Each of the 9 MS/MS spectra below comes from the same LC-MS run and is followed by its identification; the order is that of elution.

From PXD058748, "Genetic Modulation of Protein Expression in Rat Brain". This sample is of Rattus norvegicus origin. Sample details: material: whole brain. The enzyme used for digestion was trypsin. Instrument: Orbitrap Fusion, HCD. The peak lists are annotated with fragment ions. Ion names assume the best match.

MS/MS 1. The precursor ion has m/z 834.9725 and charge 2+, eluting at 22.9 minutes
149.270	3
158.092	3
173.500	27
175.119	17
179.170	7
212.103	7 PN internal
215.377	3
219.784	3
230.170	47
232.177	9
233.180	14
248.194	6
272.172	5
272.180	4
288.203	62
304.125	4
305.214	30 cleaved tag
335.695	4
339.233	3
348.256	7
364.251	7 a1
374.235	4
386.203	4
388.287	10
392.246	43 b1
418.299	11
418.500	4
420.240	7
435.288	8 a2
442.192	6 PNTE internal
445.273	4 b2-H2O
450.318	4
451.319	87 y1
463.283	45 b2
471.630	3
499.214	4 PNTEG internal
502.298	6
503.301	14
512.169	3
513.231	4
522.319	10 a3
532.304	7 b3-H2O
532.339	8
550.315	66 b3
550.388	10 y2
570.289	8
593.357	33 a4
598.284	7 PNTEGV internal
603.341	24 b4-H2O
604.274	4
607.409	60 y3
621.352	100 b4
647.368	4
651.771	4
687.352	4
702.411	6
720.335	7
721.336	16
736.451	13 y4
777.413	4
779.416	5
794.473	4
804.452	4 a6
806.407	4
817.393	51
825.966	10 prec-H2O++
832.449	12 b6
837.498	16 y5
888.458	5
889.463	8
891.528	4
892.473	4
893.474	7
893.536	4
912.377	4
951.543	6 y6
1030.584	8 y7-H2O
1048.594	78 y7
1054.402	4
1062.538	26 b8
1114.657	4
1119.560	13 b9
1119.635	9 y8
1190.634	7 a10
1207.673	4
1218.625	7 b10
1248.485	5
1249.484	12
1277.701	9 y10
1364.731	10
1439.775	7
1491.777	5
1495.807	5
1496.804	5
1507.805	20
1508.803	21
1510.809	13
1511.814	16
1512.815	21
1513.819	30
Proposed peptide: [TMTpro]-SASAPNTEGVK[TMTpro] - secure
PTMs: a TMTpro tag on the N-terminus and a TMTpro tag on K11 | Observed mass: 1667.930 Da

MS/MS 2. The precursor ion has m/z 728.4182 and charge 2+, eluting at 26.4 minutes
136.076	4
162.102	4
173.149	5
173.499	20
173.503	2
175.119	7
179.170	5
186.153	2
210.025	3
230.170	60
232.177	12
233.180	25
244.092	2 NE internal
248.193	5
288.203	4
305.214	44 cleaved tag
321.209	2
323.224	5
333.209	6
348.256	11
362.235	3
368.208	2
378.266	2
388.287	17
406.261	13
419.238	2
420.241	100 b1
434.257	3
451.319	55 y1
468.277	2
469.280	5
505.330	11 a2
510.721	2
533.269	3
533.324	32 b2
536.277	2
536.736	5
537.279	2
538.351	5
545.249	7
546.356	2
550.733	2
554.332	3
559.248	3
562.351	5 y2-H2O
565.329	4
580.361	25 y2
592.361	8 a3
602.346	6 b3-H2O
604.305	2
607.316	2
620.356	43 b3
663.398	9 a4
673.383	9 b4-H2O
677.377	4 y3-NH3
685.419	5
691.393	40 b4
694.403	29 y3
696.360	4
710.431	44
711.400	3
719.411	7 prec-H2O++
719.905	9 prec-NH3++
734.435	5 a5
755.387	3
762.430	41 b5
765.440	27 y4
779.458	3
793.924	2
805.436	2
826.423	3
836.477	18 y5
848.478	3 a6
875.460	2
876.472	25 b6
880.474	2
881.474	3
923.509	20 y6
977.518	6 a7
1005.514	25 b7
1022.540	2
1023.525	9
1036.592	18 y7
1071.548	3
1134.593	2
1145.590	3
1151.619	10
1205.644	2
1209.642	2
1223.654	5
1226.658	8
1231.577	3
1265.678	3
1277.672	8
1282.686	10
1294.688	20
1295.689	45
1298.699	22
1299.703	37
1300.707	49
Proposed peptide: [TMTpro]-DLSAANEK[TMTpro] - secure
PTMs: a TMTpro tag on the N-terminus and a TMTpro tag on K8 | Observed mass: 1454.822 Da

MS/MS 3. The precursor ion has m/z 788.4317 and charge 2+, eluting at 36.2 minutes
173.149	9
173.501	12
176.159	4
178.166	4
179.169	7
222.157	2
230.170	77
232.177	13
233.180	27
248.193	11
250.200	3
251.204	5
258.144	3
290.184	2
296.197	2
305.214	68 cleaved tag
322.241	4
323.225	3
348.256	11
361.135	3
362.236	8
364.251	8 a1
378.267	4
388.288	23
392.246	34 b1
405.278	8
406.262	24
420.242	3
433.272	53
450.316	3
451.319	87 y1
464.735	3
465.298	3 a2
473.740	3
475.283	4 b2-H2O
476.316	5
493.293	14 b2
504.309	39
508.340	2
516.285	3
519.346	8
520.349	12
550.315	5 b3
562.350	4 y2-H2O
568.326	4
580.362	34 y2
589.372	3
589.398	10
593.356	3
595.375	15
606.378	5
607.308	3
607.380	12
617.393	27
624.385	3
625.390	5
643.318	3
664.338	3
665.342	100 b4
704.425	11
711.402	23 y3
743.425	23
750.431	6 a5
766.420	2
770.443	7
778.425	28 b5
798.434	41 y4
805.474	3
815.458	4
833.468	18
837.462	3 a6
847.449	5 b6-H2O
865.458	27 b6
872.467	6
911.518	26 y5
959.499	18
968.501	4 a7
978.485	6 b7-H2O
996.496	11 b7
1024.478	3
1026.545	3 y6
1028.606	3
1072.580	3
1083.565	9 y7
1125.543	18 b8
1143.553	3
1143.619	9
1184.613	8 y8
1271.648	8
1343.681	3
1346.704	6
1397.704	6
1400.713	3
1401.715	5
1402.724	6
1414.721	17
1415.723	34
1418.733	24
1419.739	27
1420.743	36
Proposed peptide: [TMTpro]-STGDISMEK[TMTpro] - secure
PTMs: a TMTpro tag on the N-terminus and a TMTpro tag on K9 | Observed mass: 1574.849 Da

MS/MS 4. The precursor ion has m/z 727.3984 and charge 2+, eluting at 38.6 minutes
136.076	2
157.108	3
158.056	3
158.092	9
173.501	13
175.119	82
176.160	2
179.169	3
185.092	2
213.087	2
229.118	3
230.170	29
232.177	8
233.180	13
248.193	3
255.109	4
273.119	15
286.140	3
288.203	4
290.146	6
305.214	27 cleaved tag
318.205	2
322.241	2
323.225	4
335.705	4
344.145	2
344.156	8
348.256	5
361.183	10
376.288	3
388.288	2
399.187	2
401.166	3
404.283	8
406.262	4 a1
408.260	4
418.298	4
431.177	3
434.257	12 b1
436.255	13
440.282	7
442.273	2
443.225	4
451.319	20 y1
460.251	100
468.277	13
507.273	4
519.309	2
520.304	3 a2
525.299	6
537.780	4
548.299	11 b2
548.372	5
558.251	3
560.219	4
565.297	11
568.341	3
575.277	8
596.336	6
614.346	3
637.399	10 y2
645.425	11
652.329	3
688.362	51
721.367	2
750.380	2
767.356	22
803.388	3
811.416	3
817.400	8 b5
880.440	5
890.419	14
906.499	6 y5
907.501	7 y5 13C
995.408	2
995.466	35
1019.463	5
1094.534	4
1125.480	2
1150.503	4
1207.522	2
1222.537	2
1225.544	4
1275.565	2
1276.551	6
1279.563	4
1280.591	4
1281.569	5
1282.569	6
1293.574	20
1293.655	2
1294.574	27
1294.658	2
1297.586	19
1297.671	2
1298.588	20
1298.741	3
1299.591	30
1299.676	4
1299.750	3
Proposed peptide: [TMTpro]-ENPGDWK[TMTpro] - probable
PTMs: a TMTpro tag on the N-terminus and a TMTpro tag on K7 | Observed mass: 1452.782 Da
Apparently also in the isolation window: [TMTpro]-MESDLDVADR/2 at m/z 727.86, with 175.119 = y1 | 290.146 = y2 | 361.183 = y3 | 460.251 = y4 | 565.297 = b2 | 575.277 = y5 | 652.329 = b3 | 688.362 = y6 | 767.356 = b4 | 803.388 = y7 | 880.440 = b5 | 890.419 = y8 | 995.466 = b6 | 1019.463 = y9 | 1094.534 = b7 | 1280.591 = b9

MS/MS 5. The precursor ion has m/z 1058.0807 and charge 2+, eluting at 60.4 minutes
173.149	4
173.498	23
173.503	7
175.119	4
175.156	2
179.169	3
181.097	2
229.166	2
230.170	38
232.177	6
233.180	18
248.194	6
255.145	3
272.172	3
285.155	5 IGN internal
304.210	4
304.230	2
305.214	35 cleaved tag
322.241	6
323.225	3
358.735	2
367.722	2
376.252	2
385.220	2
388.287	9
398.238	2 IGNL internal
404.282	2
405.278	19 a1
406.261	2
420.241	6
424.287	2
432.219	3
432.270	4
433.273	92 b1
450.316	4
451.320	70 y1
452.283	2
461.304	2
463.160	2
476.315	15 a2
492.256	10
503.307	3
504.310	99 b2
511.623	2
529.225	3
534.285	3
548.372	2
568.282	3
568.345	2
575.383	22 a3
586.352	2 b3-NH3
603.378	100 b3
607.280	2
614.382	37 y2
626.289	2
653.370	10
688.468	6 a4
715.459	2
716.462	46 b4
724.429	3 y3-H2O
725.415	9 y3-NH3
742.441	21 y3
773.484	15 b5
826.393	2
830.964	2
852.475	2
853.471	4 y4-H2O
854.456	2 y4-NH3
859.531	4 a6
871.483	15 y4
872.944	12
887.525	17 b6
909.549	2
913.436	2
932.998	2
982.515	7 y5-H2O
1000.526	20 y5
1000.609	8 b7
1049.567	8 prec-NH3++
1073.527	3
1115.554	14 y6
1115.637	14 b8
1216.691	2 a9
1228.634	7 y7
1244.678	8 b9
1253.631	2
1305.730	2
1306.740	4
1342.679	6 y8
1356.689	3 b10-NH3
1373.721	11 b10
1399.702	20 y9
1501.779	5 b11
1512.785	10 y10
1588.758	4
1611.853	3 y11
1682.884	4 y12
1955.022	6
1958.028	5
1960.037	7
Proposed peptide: [TMTpro]-QAVIGNLDEEQYK[TMTpro] - secure
PTMs: a TMTpro tag on the N-terminus and a TMTpro tag on K13 | Observed mass: 2114.147 Da

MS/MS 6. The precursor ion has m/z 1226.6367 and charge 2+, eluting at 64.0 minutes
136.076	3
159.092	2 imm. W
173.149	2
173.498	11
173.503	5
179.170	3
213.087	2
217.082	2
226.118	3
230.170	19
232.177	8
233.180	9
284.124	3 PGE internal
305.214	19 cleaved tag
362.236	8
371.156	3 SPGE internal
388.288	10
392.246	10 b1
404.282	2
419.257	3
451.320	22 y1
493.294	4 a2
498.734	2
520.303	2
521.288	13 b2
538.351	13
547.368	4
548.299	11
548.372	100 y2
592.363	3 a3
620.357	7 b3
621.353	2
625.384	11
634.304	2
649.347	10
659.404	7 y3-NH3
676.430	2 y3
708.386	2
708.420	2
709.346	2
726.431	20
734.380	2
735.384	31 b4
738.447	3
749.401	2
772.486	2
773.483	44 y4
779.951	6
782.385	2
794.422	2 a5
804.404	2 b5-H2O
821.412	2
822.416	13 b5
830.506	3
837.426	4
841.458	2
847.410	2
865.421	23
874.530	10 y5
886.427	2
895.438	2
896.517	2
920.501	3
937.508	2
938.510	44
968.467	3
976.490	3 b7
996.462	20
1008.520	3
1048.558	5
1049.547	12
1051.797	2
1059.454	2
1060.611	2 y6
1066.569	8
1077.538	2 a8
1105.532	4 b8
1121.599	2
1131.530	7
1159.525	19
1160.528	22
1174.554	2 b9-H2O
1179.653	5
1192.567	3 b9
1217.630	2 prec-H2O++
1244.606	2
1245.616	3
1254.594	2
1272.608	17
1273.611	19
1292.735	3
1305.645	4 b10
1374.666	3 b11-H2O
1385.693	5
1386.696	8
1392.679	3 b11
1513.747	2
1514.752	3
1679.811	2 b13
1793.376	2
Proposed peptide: [TMTpro]-SEVDSPGESLSWTPQPK[TMTpro] - probable
PTMs: a TMTpro tag on the N-terminus and a TMTpro tag on K17 | Observed mass: 2451.259 Da
Apparently also in the isolation window: [TMTpro]-GGETSEMYLIQPDTSSK[TMTpro]/2 at m/z 1226.13, with 419.257 = b2 | 538.351 = y2 | 548.299 = b3 | 625.384 = y3 | 649.347 = b4 | 726.431 = y4 | 841.458 = y5 | 865.421 = b6 | 938.510 = y6 | 996.462 = b7 | 1066.569 = y7 | 1159.525 = b8 | 1179.653 = y8 | 1272.608 = b9 | 1292.735 = y9 | 1385.693 = b10 | 1513.747 = b11

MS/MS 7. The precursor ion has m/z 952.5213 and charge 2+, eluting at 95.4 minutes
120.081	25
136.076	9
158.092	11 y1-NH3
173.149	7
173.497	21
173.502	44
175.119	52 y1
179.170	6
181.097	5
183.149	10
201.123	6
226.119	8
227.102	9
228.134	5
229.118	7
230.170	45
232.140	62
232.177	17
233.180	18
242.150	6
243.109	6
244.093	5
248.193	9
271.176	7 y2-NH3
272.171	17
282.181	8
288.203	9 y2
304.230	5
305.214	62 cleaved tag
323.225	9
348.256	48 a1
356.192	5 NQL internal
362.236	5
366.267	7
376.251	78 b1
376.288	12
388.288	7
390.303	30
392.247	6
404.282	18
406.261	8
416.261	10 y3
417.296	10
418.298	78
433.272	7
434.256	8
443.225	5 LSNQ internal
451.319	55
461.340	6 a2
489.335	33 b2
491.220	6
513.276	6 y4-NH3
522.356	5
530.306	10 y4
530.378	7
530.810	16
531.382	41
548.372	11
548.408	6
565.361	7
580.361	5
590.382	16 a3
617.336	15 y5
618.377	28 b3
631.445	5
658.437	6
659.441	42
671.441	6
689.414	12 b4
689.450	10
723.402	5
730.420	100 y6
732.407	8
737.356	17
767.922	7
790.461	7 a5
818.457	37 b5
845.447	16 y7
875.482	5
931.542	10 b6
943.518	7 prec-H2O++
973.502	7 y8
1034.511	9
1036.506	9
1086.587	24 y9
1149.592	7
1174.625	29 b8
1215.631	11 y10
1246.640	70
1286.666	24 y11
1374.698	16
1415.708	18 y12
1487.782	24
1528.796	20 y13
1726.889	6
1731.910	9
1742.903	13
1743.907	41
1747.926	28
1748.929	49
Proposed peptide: [TMTpro]-ALEAELQDLSNQLR - secure
PTMs: a TMTpro tag on the N-terminus | Observed mass: 1903.028 Da

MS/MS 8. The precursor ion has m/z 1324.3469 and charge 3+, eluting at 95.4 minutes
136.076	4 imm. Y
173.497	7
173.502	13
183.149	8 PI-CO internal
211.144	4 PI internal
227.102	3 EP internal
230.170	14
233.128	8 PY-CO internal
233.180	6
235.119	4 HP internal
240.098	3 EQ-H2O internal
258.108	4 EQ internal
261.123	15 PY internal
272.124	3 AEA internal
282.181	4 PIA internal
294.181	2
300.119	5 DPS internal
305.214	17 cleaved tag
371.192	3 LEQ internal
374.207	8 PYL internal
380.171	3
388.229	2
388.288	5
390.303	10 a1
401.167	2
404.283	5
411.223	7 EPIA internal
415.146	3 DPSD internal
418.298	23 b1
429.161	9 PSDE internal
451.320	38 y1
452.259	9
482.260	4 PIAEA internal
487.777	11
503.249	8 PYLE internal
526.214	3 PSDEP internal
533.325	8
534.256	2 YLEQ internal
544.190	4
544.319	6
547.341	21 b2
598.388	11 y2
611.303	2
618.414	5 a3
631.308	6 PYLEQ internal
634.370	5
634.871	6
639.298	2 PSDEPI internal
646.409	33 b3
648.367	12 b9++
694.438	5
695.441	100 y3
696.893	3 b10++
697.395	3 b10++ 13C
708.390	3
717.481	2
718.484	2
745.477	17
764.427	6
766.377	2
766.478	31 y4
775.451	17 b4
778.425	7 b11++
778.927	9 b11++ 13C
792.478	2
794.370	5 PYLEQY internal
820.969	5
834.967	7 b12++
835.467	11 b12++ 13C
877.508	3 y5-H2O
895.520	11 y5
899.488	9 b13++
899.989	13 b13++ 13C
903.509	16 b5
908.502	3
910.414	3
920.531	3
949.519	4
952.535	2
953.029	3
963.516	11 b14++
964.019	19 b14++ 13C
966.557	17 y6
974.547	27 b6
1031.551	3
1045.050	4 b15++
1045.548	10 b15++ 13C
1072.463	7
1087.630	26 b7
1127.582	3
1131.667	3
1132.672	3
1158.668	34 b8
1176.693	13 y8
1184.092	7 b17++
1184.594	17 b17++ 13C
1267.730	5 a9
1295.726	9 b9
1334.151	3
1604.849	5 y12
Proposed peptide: [TMTpro]-IEVEQALAHPYLEQYYDPSDEPIAEAPFK[TMTpro] - secure
PTMs: a TMTpro tag on the N-terminus and a TMTpro tag on K29 | Observed mass: 3970.019 Da

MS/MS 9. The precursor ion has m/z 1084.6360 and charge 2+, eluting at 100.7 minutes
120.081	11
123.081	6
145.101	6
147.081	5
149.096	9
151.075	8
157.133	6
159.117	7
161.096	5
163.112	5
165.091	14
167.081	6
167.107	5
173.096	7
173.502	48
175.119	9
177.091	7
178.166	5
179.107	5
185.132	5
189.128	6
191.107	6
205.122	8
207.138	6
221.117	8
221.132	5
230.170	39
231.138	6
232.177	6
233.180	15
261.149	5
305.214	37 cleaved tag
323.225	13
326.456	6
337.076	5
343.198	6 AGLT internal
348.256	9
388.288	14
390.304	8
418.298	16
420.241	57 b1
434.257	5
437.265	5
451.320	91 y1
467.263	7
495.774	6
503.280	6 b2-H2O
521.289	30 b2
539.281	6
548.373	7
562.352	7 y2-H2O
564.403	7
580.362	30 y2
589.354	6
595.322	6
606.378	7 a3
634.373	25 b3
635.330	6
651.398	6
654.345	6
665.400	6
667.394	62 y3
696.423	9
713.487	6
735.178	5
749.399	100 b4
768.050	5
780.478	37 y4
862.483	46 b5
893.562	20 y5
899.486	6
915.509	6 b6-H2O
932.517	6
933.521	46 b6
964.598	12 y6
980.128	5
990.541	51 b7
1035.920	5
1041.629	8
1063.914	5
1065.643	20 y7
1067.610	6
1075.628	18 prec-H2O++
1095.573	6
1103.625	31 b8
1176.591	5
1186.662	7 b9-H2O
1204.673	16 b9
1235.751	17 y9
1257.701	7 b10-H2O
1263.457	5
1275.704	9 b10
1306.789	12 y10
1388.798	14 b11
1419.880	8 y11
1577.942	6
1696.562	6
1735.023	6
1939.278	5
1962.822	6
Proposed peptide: [TMTpro]-DTLDLAGLTALLSEK[TMTpro] - secure
PTMs: a TMTpro tag on the N-terminus and a TMTpro tag on K15 | Observed mass: 2167.257 Da